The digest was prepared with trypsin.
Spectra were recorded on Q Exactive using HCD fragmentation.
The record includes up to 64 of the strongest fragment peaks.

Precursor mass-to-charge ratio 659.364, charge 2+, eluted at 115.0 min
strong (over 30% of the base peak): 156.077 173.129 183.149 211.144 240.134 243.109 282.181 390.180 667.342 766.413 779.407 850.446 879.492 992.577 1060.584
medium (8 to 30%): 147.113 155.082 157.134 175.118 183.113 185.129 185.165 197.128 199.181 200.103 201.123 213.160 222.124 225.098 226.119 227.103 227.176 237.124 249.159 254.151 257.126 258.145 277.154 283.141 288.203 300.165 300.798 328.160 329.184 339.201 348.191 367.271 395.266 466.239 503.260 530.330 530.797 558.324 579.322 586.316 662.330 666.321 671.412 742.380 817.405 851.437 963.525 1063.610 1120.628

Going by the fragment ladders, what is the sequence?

The precursor ion at m/z 659.364 carries charge 2+, so its neutral mass is 1316.713 Da.

The y-ion series, read from the C-terminus, with a start of 19.018 (water plus a proton):
y1 156.077: +137.059 = H
y2 243.109: +87.032 = S
y3 390.180: +147.071 = F
y4 503.260: +113.080 = L/I
y5 666.321: +163.061 = Y
y6 779.407: +113.086 = L/I
y7 850.446: +71.039 = A
y8 963.525: +113.079 = L/I
y9 1060.584: +97.059 = P
Whole peptide (MH+) minus the last y ion: 257.14 = a gap, perhaps E + K, or R + T

Result: [257.14]PLALYLFSH, incomplete where a mass is shown. Any L could be I.

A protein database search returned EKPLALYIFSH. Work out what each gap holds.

EK weighs 257.138, for the gap of 257.14.
Calculated mass 1316.713 Da; observed 1316.713 Da.

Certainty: 0.99
Peaks accounted for: 156.077 [y1] | 225.098 [y2-H2O] | 240.134 [b2-H2O] | 243.109 [y2] | 258.145 [b2] | 282.181 [internal PLA] | 348.191 [internal ALY] | 390.180 [y3] | 395.266 [internal PLAL] | 503.260 [y4] | 530.797 [y9^2+] | 666.321 [y5] | 671.412 [internal PLALYI] | 779.407 [y6] | 850.446 [y7] | 963.525 [y8] | 1060.584 [y9]